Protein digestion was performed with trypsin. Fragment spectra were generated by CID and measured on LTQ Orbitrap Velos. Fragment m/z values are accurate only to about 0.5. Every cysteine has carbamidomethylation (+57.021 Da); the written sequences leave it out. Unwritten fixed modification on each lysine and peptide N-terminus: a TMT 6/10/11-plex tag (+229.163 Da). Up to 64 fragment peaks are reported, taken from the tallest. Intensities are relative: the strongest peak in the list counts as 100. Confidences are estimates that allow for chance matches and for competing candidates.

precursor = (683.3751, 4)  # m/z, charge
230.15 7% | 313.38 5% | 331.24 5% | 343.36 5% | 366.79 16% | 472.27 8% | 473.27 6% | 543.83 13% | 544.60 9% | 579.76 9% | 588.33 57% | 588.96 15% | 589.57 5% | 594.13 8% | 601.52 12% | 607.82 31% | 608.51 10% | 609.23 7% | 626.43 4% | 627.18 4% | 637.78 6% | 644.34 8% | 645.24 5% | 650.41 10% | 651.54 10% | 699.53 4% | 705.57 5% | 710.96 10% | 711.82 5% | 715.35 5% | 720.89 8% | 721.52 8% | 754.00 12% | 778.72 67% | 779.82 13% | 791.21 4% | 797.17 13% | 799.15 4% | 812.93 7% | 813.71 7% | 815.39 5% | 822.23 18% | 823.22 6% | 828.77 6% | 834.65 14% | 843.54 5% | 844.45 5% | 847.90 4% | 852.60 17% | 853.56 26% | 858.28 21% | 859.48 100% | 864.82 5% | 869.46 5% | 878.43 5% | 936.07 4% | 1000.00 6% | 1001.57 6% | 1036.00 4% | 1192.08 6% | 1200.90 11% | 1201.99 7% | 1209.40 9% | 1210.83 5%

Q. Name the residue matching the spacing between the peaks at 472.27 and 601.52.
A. The distance between the peaks is 129.25, which fits the residue mass of glutamate (E), 129.04.

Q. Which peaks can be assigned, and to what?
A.
  331.24 y2 +RR
  366.79 y6^2
  588.33 y10^2
  1001.57 y15^2
  710.96 y16^3 +Q
  754.00 y17^3 +E
  797.17 y18^3 +E
  343.36 b1 +I
  472.27 b2 +E
  601.52 b3 +E
  543.83 b5^2 +QK
  607.82 b6^2 +Q
  720.89 b8^2 +IL
  778.72 b9^2 +D
  822.23 b10^2 +S
  878.43 b11^2 +L
  1000.00 b13^2 +NE
  1200.90 b17^2
  644.34 y5-NH3
  715.35 y6-NH3
  579.76 y10-NH3^2 or y10-H2O^2

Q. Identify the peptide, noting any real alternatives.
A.
- IEEQKQILDSLNEANSERR: 99%

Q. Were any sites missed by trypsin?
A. Missed sites: 2, after K5 and R18.